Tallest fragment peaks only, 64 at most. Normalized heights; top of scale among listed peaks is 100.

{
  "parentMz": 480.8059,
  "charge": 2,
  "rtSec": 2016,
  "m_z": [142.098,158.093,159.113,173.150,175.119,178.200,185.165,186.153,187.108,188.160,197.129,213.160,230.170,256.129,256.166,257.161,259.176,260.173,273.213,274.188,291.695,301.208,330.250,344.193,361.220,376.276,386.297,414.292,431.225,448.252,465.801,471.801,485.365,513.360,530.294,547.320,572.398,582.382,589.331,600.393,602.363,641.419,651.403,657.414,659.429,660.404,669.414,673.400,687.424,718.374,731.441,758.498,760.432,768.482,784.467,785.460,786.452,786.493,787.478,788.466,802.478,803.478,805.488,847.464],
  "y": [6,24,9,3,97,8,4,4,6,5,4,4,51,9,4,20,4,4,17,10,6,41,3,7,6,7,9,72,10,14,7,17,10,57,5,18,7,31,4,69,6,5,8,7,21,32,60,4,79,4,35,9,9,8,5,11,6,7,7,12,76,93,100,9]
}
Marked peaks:
175.119 → y1 +R
274.188 → y2 +V
361.220 → y3 +S
448.252 → y4 +S
547.320 → y5 +V
660.404 → y6 +L
301.208 → b1 +[TMT6plex]-A
414.292 → b2 +L
513.360 → b3 +V
600.393 → b4 +S
687.424 → b5 +S
786.493 → b6 +V
158.093 → y1-NH3
257.161 → y2-NH3
344.193 → y3-NH3
431.225 → y4-NH3
530.294 → y5-NH3
582.382 → b4-H2O
669.414 → b5-H2O
768.482 → b6-H2O
273.213 → a1
386.297 → a2
485.365 → a3
572.398 → a4
659.429 → a5
758.498 → a6
471.801 → parent-H2O²⁺
159.113 → VS-CO internal
185.165 → LV-CO internal
187.108 → VS internal
213.160 → LV internal
230.170 → cleaved tag
Rank 1: [TMT6plex]-ALVSSVR, probability 99%
Mods: a TMT 6/10/11-plex tag on the N-terminus; Elemental formula: C39[13C]4H78N11[15N]O12; Theoretical neutral mass: 959.5967 Da; Mass error: +0.6 ppm; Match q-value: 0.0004; Observed mass: 959.597 Da

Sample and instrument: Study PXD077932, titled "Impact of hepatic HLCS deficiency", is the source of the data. Derived from Mus musculus. The sample: run type: fraction series; material: liver; genotype: Hlcs floxed; time: 24 h fasted; tmt mix: eGFP-injected control and iCre-injected Hlcs liver knockout; fraction: 5. Proteins were proteolysed with trypsin. Mass spectrometer Orbitrap Fusion Lumos, fragmentation HCD.